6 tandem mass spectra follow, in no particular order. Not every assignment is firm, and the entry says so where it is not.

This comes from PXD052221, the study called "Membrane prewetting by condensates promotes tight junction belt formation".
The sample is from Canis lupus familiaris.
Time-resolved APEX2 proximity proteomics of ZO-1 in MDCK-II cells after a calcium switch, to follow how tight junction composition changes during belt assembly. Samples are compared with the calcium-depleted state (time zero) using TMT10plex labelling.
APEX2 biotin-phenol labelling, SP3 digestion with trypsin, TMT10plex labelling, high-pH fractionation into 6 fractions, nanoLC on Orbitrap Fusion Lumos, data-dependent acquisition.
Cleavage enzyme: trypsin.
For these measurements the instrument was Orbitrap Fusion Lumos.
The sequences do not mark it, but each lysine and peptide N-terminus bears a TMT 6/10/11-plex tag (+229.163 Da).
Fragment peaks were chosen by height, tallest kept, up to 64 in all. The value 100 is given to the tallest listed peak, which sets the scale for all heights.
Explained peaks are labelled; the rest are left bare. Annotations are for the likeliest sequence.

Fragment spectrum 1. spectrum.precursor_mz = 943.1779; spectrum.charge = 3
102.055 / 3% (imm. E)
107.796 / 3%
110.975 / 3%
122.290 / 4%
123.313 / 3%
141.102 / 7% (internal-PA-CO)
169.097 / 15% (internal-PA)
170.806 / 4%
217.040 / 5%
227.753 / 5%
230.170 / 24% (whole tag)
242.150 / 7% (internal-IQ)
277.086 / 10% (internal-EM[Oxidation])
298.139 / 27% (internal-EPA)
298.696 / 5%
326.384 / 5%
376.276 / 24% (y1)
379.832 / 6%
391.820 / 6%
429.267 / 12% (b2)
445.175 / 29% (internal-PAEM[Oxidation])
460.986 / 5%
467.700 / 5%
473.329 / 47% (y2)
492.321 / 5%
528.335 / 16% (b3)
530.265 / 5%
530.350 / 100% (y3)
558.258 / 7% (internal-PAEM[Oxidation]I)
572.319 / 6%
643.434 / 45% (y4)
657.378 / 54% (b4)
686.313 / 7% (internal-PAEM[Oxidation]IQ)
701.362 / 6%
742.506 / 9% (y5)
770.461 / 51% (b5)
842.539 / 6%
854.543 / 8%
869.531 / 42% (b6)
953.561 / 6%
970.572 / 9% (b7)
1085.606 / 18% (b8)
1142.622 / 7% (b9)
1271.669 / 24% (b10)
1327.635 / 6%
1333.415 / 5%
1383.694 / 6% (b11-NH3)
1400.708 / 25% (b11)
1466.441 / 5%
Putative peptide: AQVEIVTDGEEPAEM[Oxidation]IQVLGPK
Reliability: 90%
Other candidates: AQVEIVTDGEEP[Oxidation]AEMIQVLGPK, 10%
Monoisotopic mass: 2826.5091 Da
Explained intensity: 85%
Backbone bonds with an ion: 15 of 21

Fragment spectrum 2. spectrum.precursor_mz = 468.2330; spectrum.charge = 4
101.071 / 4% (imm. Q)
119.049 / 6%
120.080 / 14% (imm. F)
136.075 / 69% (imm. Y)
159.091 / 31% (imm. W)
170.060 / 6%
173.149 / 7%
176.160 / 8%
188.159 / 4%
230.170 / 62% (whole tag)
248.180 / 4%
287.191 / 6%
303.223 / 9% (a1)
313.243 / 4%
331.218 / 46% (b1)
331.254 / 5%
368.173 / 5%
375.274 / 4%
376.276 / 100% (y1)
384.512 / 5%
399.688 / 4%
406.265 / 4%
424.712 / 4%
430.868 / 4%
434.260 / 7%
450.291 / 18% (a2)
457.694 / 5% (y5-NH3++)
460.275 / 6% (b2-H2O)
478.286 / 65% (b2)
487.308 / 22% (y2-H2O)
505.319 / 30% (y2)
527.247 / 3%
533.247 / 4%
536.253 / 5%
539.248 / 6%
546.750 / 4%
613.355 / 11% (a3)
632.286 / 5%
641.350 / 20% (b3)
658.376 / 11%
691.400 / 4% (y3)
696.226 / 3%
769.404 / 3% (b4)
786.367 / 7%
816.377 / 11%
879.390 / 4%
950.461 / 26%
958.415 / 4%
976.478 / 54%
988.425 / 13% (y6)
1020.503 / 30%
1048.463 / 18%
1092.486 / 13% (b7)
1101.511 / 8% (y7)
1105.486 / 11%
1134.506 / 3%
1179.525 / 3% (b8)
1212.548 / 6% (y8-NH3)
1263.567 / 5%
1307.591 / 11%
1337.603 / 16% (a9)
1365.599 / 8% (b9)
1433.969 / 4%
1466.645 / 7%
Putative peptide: TFYQIGDSWEK plus a calcium ion in place of two protons (+37.947 Da), site not determined
Reliability: 90%

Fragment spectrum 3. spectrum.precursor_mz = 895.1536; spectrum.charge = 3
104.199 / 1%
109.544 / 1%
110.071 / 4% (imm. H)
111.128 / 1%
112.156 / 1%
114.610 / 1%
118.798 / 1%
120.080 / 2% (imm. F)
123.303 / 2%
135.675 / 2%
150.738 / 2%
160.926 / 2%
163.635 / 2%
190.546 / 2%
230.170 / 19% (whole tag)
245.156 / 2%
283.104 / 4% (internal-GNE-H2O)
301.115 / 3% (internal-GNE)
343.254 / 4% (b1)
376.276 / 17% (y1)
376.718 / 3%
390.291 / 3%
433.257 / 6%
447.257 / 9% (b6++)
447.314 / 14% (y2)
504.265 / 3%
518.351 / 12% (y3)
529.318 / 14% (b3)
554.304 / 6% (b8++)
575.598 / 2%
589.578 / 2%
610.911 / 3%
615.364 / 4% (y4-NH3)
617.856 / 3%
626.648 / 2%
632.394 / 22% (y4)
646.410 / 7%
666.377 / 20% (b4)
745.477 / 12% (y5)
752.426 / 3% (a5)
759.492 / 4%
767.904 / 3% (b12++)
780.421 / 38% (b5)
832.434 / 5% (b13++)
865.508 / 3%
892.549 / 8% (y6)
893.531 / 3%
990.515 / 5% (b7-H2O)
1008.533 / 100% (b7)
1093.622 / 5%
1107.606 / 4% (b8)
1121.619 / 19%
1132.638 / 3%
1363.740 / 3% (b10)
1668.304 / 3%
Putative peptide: LGEHNIDVLE[Methyl]GNEQFINAAK
Reliability: 70%

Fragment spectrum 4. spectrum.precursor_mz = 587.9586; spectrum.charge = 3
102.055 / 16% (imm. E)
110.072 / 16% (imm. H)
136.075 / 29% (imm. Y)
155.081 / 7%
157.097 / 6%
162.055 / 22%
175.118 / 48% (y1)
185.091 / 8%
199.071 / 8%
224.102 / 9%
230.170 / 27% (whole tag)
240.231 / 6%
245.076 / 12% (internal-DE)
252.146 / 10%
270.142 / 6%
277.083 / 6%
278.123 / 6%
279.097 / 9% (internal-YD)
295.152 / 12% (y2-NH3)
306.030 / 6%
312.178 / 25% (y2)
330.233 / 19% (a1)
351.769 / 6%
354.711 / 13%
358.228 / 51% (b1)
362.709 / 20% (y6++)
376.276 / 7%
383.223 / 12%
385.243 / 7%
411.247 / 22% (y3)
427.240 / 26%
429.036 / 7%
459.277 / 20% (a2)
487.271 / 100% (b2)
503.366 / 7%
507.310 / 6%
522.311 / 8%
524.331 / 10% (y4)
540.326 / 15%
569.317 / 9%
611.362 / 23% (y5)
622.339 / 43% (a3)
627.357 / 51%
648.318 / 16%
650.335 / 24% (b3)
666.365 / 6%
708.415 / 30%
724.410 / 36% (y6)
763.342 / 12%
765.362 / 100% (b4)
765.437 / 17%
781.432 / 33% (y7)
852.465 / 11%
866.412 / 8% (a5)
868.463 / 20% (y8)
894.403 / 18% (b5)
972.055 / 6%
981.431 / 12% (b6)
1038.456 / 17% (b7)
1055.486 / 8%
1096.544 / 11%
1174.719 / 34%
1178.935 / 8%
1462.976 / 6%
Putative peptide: QEYDESGP[Oxidation]SIVHR
Reliability: 70%

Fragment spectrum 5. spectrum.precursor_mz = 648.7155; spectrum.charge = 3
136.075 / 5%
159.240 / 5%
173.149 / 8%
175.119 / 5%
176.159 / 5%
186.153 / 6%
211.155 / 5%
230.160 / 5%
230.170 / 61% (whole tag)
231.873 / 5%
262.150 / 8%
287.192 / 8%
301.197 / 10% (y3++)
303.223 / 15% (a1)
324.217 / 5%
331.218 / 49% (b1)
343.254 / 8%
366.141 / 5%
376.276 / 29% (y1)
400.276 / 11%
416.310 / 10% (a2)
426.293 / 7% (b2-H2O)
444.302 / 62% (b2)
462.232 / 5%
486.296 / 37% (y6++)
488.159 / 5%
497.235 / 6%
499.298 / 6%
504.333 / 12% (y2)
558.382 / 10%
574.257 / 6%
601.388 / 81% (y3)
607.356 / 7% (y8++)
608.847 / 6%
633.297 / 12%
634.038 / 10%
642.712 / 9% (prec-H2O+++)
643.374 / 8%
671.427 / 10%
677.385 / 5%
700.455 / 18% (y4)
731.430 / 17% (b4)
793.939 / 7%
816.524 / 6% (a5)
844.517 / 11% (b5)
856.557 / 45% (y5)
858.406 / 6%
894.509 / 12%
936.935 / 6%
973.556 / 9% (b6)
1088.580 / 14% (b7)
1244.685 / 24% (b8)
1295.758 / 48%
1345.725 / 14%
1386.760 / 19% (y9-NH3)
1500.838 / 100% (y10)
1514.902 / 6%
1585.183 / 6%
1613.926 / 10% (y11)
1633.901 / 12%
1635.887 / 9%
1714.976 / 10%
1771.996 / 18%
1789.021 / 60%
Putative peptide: TIPW[Trp->Kynurenin]LEDRVPQK
Reliability: 90%
Monoisotopic mass: 1943.1246 Da
Explained intensity: 62%
Backbone bonds with an ion: 10 of 11
Species: Canis lupus

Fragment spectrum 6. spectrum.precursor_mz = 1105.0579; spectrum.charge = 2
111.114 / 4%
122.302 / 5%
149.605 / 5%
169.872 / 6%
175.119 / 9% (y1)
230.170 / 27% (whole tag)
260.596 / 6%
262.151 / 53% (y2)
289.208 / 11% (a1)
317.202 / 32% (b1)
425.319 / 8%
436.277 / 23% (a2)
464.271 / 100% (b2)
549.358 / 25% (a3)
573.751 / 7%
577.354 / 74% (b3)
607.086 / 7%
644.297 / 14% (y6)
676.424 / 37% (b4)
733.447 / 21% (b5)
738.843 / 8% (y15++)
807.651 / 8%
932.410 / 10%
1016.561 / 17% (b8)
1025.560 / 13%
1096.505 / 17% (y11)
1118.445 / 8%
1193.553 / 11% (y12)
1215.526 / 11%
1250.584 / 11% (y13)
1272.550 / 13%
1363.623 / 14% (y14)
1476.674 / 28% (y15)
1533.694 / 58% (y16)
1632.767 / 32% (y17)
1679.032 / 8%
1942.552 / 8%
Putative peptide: SFIVGP[Oxidation]P[Oxidation]GPP[Oxidation]GPQGPP[Oxidation]GDSR
Reliability: 65%